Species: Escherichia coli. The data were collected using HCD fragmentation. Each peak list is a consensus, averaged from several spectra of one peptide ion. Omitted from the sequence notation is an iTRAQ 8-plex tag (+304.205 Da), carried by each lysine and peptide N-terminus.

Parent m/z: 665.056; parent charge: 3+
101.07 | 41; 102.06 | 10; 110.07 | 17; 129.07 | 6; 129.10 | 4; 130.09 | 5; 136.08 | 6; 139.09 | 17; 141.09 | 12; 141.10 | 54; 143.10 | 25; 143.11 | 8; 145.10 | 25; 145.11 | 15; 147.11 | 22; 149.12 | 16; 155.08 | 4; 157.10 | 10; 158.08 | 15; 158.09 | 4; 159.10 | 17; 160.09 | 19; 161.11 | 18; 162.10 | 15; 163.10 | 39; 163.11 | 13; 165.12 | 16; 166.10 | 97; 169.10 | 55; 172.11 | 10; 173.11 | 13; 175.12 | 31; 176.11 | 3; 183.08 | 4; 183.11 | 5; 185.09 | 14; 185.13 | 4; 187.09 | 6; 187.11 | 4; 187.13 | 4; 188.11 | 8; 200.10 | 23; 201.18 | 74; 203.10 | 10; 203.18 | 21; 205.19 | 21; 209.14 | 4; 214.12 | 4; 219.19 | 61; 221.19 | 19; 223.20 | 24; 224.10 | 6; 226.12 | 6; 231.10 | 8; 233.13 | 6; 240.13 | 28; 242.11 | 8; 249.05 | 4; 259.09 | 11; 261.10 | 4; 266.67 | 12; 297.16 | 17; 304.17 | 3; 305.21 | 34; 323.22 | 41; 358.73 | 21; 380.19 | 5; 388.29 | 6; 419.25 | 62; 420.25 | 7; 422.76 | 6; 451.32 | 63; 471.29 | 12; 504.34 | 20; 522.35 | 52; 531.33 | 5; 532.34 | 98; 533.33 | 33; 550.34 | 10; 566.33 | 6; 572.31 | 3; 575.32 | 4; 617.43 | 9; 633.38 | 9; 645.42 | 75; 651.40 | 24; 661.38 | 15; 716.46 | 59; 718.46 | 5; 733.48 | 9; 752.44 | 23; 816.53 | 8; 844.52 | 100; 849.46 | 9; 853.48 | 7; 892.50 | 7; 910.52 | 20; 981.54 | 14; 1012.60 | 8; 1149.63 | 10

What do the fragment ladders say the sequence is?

Precursor record: m/z 665.056 | charge 3+ | neutral mass 1992.146 Da.

The y-ion series, read from the C-terminus, with a start of 19.018 (water plus a proton):
y1 451.32: +432.30 = K(+304.21)
y2 522.35: +71.03 = A
y3 651.40: +129.05 = E
y4 752.44: +101.04 = T
y5 853.48: +101.04 = T
y6 910.52: +57.04 = G
y7 981.54: +71.02 = A
y9 1149.63: +168.09 = possibly A + P
Last y -> MH+ (whole peptide): 843.52 = a stretch that the mass alone does not identify

b series, read from the N-terminus, beginning at a proton (1.007):
b1 419.25: +418.24 = N with the terminal +304.21
b2 532.34: +113.09 = L/I
b3 645.42: +113.08 = L/I
b4 716.46: +71.04 = A
b5 844.52: +128.06 = Q
b7 1012.60: +168.08 = possibly A + P

From these steps alone: NLLAQ[gap 168.08]AGTTEAK. L stands for leucine or isoleucine, which have the same mass.

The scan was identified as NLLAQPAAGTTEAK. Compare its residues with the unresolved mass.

The gap of 168.08 is PA, calculated 168.090.
Calculated mass 1992.147 Da; observed 1992.146 Da.

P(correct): 99%
Identified fragments: [(844.52, "b5"), (532.34, "b2"), (645.42, "b3"), (451.32, "y1"), (419.25, "b1"), (716.46, "b4"), (522.35, "y2"), (101.07, "immonium Q"), (305.21, "cleaved tag"), (533.33, "b2+i"), (240.13, "internal-PAA"), (651.40, "y3"), (752.44, "y4"), (200.10, "internal-AAG"), (910.52, "y6"), (504.34, "a2"), (297.16, "internal-AQP"), (981.54, "y7"), (1149.63, "y9"), (102.06, "immonium E"), (633.38, "y3-H2O"), (617.43, "a3"), (1012.60, "b7"), (816.53, "a5"), (420.25, "b1+i"), (853.48, "y5"), (892.50, "y6-H2O"), (575.32, "y9^2")]